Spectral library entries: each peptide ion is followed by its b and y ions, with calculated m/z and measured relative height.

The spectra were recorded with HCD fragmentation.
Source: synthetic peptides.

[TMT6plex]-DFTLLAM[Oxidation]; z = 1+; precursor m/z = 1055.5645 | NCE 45
- ion at 166.053, 40 "y1"
- ion at 237.090, 30 "y2"
- ion at 345.197, 999 "b1"
- ion at 492.266, 619 "b2"
- ion at 593.313, 779 "b3"
- ion at 706.397, 220 "b4"
- ion at 819.481, 30 "b5"

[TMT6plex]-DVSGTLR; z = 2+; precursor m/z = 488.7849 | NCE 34
- ion at 175.119, 999 "y1"
- ion at 345.197, 400 "b1"
- ion at 444.266, 200 "b2"
- ion at 531.298, 100 "b3"
- ion at 533.304, 100 "y5"
- ion at 588.319, 200 "b4"
- ion at 632.373, 400 "y6"
- ion at 689.367, 699 "b5"
- ion at 802.451, 200 "b6"

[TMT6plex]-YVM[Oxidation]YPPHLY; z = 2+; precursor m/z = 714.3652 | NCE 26
- ion at 295.165, 40 "y2"
- ion at 393.234, 30 "b1"
- ion at 432.224, 40 "y3"
- ion at 492.302, 40 "b2"
- ion at 529.277, 70 "y4"
- ion at 567.286, 999 "b7++"
- ion at 623.828, 460 "b8++"
- ion at 626.330, 250 "y5"
- ion at 639.337, 170 "b3"
- ion at 789.393, 20 "y6"
- ion at 802.401, 569 "b4"
- ion at 899.453, 70 "b5"
- ion at 1035.497, 20 "y8"
- ion at 1133.565, 40 "b7"

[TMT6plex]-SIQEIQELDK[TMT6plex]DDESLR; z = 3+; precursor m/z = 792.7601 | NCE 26
- ion at 175.119, 259 "y1"
- ion at 288.203, 37 "y2"
- ion at 317.202, 111 "b1"
- ion at 375.235, 222 "y3"
- ion at 430.286, 111 "b2"
- ion at 504.278, 777 "y4"
- ion at 546.298, 999 "y7++"
- ion at 558.345, 74 "b3"
- ion at 603.812, 74 "y8++"
- ion at 619.305, 407 "y5"
- ion at 660.354, 259 "y9++"
- ion at 687.387, 296 "b4"
- ion at 724.875, 74 "y10++"
- ion at 734.332, 37 "y6"
- ion at 788.904, 74 "y11++"
- ion at 800.472, 148 "b5"
- ion at 821.974, 74 "b10++"
- ion at 845.446, 222 "y12++"
- ion at 879.488, 592 "b11++"
- ion at 909.968, 74 "y13++"
- ion at 928.530, 74 "b6"
- ion at 937.001, 999 "b12++"
- ion at 973.997, 148 "y14++"
- ion at 1001.523, 296 "b13++"
- ion at 1030.539, 111 "y15++"
- ion at 1045.039, 111 "b14++"
- ion at 1057.573, 111 "b7"
- ion at 1101.581, 259 "b15++"
- ion at 1206.616, 37 "y8"
- ion at 1285.684, 259 "b9"

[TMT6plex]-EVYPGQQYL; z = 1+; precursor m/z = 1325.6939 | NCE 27
- ion at 359.213, 130 "b1"
- ion at 423.224, 10 "y3"
- ion at 458.281, 320 "b2"
- ion at 621.345, 999 "b3"
- ion at 705.357, 699 "y6"
- ion at 718.397, 50 "b4"
- ion at 775.419, 80 "b5"
- ion at 868.420, 240 "y7"
- ion at 903.477, 230 "b6"
- ion at 967.488, 30 "y8"
- ion at 1031.536, 260 "b7"
- ion at 1194.599, 180 "b8"

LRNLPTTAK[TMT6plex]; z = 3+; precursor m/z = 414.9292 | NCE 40
- ion at 192.621, 20 "b3++"
- ion at 224.160, 20 "y2++"
- ion at 270.192, 250 "b2"
- ion at 376.276, 979 "y1"
- ion at 384.235, 999 "b3"
- ion at 447.313, 809 "y2"
- ion at 497.319, 629 "b4"
- ion at 548.361, 320 "y3"
- ion at 649.408, 100 "y4"
- ion at 695.420, 30 "b6"

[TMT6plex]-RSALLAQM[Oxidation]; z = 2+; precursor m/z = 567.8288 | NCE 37
- ion at 166.053, 500 "y1"
- ion at 294.112, 70 "y2"
- ion at 329.216, 250 "b4++"
- ion at 365.149, 50 "y3"
- ion at 385.758, 629 "b5++"
- ion at 386.271, 200 "b1"
- ion at 421.276, 849 "b6++"
- ion at 473.303, 30 "b2"
- ion at 485.306, 999 "b7++"
- ion at 544.340, 110 "b3"
- ion at 657.424, 569 "b4"
- ion at 770.509, 789 "b5"
- ion at 841.546, 989 "b6"
- ion at 969.604, 260 "b7"

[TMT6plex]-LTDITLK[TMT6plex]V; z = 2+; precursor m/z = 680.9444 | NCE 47
- ion at 343.254, 310 "b1"
- ion at 444.302, 100 "b2"
- ion at 475.344, 230 "y2"
- ion at 559.329, 999 "b3"
- ion at 588.428, 100 "y3"
- ion at 672.413, 170 "b4"
- ion at 689.476, 110 "y4"
- ion at 773.461, 200 "b5"
- ion at 802.560, 70 "y5"
- ion at 886.545, 40 "b6"
- ion at 917.587, 20 "y6"
- ion at 1018.635, 30 "y7"

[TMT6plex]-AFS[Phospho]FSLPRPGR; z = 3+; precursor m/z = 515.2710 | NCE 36
- ion at 175.119, 519 "y1"
- ion at 243.151, 30 "y4++"
- ion at 291.677, 789 "y5++"
- ion at 301.207, 260 "b1"
- ion at 329.193, 779 "y3"
- ion at 348.219, 549 "y6++"
- ion at 391.735, 200 "y7++"
- ion at 448.276, 260 "b2"
- ion at 465.269, 999 "y8++"
- ion at 582.347, 380 "y5"

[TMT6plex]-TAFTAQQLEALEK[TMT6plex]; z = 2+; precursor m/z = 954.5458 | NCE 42
- ion at 331.218, 829 "b1"
- ion at 376.276, 829 "y1"
- ion at 402.255, 999 "b2"
- ion at 505.318, 390 "y2"
- ion at 549.323, 679 "b3"
- ion at 618.402, 250 "y3"
- ion at 650.371, 539 "b4"
- ion at 689.440, 280 "y4"
- ion at 721.408, 300 "b5"
- ion at 818.482, 140 "y5"
- ion at 849.467, 280 "b6"
- ion at 931.566, 100 "y6"
- ion at 977.525, 210 "b7"
- ion at 1059.625, 40 "y7"
- ion at 1090.609, 60 "b8"
- ion at 1187.683, 20 "y8"
- ion at 1219.652, 90 "b9"
- ion at 1258.720, 30 "y9"
- ion at 1290.689, 30 "b10"
- ion at 1359.768, 10 "y10"

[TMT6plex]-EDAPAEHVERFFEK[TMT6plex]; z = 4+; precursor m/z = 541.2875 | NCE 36
- ion at 359.213, 60 "b1"
- ion at 376.276, 350 "y1"
- ion at 395.227, 20 "y7+++"
- ion at 440.914, 410 "y8+++"
- ion at 455.232, 20 "b10+++"
- ion at 474.240, 649 "b2"
- ion at 478.282, 120 "y5++"
- ion at 483.928, 10 "y9+++"
- ion at 490.238, 160 "b7++"
- ion at 505.318, 170 "y2"
- ion at 507.607, 20 "y10+++"
- ion at 539.772, 30 "b8++"
- ion at 539.958, 160 "y11+++"
- ion at 542.803, 410 "y6++"
- ion at 545.277, 999 "b3"
- ion at 563.637, 70 "y12+++"
- ion at 592.337, 989 "y7++"
- ion at 642.330, 70 "b4"
- ion at 652.387, 130 "y3"
- ion at 660.867, 809 "y8++"
- ion at 713.367, 370 "b5"
- ion at 725.388, 380 "y9++"
- ion at 760.907, 380 "y10++"
- ion at 799.455, 100 "y4"
- ion at 809.433, 160 "y11++"
- ion at 842.409, 450 "b6"
- ion at 893.934, 20 "b13++"
- ion at 902.465, 40 "y13++"
- ion at 955.556, 20 "y5"
- ion at 1363.680, 20 "b10"

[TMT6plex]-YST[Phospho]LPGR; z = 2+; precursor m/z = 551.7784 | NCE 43
- ion at 175.119, 999 "y1"
- ion at 232.140, 120 "y2"
- ion at 329.193, 599 "y3"
- ion at 393.234, 440 "b1"
- ion at 442.277, 170 "y4"
- ion at 480.266, 130 "b2"